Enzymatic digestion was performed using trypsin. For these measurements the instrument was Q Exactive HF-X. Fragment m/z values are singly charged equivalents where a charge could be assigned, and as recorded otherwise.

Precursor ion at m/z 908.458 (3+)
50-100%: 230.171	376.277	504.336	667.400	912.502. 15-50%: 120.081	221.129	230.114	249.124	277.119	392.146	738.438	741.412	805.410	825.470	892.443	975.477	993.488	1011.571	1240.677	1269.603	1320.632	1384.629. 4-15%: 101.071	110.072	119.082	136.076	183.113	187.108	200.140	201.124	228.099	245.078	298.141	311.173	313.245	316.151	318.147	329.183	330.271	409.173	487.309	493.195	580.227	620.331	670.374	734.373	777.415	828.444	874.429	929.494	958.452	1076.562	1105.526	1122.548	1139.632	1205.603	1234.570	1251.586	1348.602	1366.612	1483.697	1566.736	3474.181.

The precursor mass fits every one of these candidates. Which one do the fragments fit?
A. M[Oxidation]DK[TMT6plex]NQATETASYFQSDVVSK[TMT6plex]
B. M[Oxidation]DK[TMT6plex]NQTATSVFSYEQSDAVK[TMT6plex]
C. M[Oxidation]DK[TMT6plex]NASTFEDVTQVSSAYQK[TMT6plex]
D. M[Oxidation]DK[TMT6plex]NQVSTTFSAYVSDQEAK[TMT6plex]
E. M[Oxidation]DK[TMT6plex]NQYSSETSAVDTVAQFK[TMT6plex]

C, M[Oxidation]DK[TMT6plex]NASTFEDVTQVSSAYQK[TMT6plex].

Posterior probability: 0.99
Assignments: 376.277 y1, 504.336 y2, 667.400 y3, 738.438 y4, 825.470 y5, 912.502 y6, 1011.571 y7, 1139.632 y8, 1240.677 y9, 670.374 y10^2, 620.331 b3, 734.373 b4, 805.410 b5, 892.443 b6, 993.488 b7, 1269.603 b9, 1384.629 b10, 1483.697 b11, 487.309 y2-NH3, 741.412 b5-CH4SO, 828.444 b6-CH4SO, 874.429 b6-H2O, 929.494 b7-CH4SO, 975.477 b7-H2O, 1076.562 b8-CH4SO, 1122.548 b8-H2O, 1205.603 b9-CH4SO, 1251.586 b9-H2O, 1320.632 b10-CH4SO, 1366.612 b10-H2O, 1566.736 b12-H2O, 777.415 a5, 183.113 int(VT-H2O), 187.108 int(VS), 201.124 int(VT), 221.129 int(TF-CO), 230.114 int(TQ), 245.078 int(ED), 249.124 int(TF), 277.119 int(FE), 298.141 int(DVT-H2O), 311.173 int(VTQ-H2O), 316.151 int(DVT), 329.183 int(VTQ), 392.146 int(FED), 409.173 int(SSAY), 493.195 int(TFED), 101.071 Q immonium, 120.081 F immonium, 136.076 Y immonium, 230.171 intact tag